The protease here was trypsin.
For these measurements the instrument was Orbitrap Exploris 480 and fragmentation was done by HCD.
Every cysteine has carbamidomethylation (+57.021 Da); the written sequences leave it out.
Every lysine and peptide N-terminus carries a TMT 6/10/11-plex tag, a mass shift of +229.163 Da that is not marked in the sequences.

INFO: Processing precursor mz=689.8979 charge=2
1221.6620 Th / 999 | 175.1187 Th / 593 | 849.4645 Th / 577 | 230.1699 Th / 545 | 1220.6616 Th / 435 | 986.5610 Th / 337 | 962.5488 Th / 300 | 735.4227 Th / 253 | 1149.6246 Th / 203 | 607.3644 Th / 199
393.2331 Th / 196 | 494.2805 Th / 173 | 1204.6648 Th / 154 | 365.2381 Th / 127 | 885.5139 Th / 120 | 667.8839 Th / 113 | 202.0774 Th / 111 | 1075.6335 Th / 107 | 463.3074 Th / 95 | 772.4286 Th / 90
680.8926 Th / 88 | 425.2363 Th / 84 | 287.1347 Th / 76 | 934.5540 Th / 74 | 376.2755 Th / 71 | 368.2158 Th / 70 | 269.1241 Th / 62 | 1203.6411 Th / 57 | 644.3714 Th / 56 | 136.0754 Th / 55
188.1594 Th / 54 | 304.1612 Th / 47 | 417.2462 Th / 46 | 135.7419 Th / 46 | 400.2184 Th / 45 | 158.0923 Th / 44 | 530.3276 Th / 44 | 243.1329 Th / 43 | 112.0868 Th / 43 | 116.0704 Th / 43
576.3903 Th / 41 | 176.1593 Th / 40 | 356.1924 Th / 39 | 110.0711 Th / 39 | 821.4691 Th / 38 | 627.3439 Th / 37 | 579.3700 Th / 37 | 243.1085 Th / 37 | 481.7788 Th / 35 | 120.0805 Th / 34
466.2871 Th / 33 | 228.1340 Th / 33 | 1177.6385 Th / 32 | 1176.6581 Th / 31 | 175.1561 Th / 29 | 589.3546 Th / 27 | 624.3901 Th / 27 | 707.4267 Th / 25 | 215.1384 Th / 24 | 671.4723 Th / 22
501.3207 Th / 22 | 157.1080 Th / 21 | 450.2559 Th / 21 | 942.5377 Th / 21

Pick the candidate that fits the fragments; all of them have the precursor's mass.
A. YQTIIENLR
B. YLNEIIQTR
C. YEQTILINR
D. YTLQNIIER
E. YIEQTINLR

Answer: D (YTLQNIIER).

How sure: very high
Identified fragments:
| m/z | ion |
|---|---|
| 175.1187 | y1 |
| 304.1612 | y2 |
| 417.2462 | y3 |
| 530.3276 | y4 |
| 644.3714 | y5 |
| 772.4286 | y6 |
| 885.5139 | y7 |
| 986.5610 | y8 |
| 393.2331 | b1 |
| 494.2805 | b2 |
| 607.3644 | b3 |
| 735.4227 | b4 |
| 849.4645 | b5 |
| 962.5488 | b6 |
| 1075.6335 | b7 |
| 1204.6648 | b8 |
| 157.1080 | y1-H2O |
| 158.0923 | y1-NH3 |
| 287.1347 | y2-NH3 |
| 400.2184 | y3-NH3 |
| 627.3439 | y5-NH3 |
| 589.3546 | b3-H2O |
| 365.2381 | a1 |
| 466.2871 | a2 |
| 579.3700 | a3 |
| 707.4267 | a4 |
| 821.4691 | a5 |
| 934.5540 | a6 |
| 680.8926 | p-H2O(2+) |
| 215.1384 | int TL |
| 228.1340 | int NI |
| 243.1085 | int QN |
| 243.1329 | int IE |
| 356.1924 | int LQN |
| 112.0868 | imm. R-NH3 |
| 136.0754 | imm. Y |
| 230.1699 | tag ion |